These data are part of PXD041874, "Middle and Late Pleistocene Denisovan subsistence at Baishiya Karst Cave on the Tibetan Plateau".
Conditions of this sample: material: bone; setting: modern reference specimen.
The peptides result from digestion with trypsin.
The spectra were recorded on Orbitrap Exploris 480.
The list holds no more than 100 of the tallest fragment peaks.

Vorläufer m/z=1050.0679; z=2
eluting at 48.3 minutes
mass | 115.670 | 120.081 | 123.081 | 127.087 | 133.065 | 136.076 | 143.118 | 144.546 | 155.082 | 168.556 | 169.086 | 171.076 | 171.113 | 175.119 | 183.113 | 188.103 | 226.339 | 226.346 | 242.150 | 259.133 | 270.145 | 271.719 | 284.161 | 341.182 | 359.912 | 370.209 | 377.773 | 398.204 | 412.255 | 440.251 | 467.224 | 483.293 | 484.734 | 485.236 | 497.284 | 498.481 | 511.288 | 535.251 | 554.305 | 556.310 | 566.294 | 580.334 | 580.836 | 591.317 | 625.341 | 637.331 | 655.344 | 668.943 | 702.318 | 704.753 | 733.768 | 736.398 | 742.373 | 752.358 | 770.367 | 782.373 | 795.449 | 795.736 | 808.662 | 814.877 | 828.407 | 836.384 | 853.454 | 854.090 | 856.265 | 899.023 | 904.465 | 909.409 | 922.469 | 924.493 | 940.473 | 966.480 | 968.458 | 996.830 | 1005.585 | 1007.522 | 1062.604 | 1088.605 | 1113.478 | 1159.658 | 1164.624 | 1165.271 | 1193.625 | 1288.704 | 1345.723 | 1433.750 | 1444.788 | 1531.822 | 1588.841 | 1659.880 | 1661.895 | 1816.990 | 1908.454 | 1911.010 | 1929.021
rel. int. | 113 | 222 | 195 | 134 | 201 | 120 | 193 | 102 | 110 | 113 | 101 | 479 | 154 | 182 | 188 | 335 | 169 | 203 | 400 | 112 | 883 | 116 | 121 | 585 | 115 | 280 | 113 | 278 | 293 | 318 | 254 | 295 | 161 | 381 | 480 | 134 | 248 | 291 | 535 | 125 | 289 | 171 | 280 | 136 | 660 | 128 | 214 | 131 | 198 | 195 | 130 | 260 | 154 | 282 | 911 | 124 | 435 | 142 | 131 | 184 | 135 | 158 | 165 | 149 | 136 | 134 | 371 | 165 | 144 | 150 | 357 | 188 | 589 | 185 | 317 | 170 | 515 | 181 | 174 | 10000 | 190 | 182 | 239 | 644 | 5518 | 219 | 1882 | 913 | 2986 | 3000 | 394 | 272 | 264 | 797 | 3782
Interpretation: GLP(ox)GVAGSVGEPGPLGIAGPPGAR, probability 90%
PTMs: oxidation on P3
Backbone bonds with an ion: 17 of 23
Protein match: Collagen type I alpha 2 chain (COL1A2, A0A8C6E6G6)
Protein positions: 881-904
Precursor neutral mass: 2098.121 Da
Assigned peaks: 1159.66 = y13, 1345.72 = y15, 1929.02 = y22, 1659.88 = y19, 1588.84 = y18, 1444.79 = y16, 1531.82 = y17, 270.15 = internal P(ox)GV, 1911.01 = y22-H2O, 625.34 = y7, 1288.70 = y14, 341.18 = b4, 554.31 = y6, 1062.60 = y12, 497.28 = y5, 171.08 = internal P(ox)G, 795.45 = y9, 242.15 = internal GIA, 485.24 = internal P(ox)GVAGS, 940.47 = b11, 440.25 = b5, 1005.59 = y11, 483.29 = a6, 412.26 = a5, 398.20 = internal P(ox)GVAG, 736.40 = b9-H2O, 511.29 = b6, 655.34 = b8, 143.12 = a2, 175.12 = y1, 580.33 = y13(2+), 171.11 = b2, 922.47 = b11-H2O, 127.09 = internal PG-CO, 637.33 = b8-H2O, 284.16 = b3, 155.08 = internal PG